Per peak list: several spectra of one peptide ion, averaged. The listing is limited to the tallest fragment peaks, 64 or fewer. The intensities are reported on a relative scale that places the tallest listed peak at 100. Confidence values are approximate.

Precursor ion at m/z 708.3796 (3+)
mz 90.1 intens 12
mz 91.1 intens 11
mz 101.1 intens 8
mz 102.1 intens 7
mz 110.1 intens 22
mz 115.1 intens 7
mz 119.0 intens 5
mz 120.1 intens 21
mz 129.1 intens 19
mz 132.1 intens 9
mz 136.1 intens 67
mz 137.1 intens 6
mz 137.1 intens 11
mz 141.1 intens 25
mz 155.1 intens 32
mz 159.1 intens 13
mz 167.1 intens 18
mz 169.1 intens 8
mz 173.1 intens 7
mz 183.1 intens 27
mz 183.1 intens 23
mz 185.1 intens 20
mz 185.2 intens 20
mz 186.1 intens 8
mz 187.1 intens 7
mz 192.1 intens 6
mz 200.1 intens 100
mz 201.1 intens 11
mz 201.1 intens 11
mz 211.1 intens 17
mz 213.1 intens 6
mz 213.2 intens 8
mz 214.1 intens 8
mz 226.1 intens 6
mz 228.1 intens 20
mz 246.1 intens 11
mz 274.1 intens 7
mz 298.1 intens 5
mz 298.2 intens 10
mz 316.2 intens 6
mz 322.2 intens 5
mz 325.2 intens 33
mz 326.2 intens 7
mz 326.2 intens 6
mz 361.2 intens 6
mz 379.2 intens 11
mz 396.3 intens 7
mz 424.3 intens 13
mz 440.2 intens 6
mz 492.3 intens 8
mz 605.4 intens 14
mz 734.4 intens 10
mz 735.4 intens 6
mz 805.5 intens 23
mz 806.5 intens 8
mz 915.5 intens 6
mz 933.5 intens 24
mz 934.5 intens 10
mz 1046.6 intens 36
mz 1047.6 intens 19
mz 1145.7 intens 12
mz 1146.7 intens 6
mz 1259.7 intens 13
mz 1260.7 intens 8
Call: NIYTDPLNVLQAE[Carbamidomethyl]LLHR[Carbamidomethyl]
Confidence in the match: 0.40
Alternative assignments: NIYTD[Carbamidomethyl]PLNVLQAELLHR[Carbamidomethyl], probability 0.35; NIYTDPLNVLQAELLH[Carbamidomethyl]R[Carbamidomethyl], probability 0.15
Organism: Escherichia coli
Fragment annotation under the best match:
* 185.1 = y2++
* 298.2 = y4++
* 228.1 = b2
* 492.3 = b4
* 211.1 = b2-NH3
* 200.1 = a2
* 110.1 = immonium H
* 136.1 = immonium Y

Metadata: Species sampled: Escherichia coli. For these spectra the fragmentation method was HCD. The fragment scans are low resolution (about ±0.5 m/z).